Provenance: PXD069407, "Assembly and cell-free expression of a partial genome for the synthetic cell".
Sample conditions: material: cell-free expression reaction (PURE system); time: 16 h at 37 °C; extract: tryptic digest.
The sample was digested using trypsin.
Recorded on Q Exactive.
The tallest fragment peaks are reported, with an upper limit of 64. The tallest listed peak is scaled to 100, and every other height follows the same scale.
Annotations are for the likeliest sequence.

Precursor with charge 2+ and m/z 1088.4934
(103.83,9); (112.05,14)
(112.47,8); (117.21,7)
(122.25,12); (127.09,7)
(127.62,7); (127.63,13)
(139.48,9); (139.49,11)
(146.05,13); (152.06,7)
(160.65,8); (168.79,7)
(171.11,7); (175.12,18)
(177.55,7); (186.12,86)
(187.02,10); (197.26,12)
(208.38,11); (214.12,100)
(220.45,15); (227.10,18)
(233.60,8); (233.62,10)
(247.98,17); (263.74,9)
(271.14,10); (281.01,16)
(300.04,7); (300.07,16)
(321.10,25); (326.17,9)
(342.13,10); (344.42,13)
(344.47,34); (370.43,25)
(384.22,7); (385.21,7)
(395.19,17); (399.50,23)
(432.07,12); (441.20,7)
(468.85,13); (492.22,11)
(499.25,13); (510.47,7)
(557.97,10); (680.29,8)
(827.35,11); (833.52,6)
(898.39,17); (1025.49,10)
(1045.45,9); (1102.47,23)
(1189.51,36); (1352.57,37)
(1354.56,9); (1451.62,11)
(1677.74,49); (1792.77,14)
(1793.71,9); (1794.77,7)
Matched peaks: y1 175.12 | y4 492.22 | y6 680.29 | y7 827.35 | y8 898.39 | y9 1045.45 | y10 1102.47 | y11 1189.51 | y12 1352.57 | y13 1451.62 | y15 1677.74 | y16 1792.77 | b2 214.12 | b3 271.14 | b4 384.22 | b5 499.25 | a2 186.12 | int. GI 171.11 | int. PE 227.10 | int. IDP 326.17 | int. VGID 385.21 | int. DPEV 441.20
Likeliest peptide: NVGIDPEVYSGFAFGMGMER (0.99)
Molecular formula: C96H142N24O30S2
Precursor error: -2.0 ppm
Bond coverage: 14 of 19
Protein: Phenylalanine--tRNA ligase alpha subunit (pheS, P67037)
Position in protein: 282-301
Neutral mass: 2174.972 Da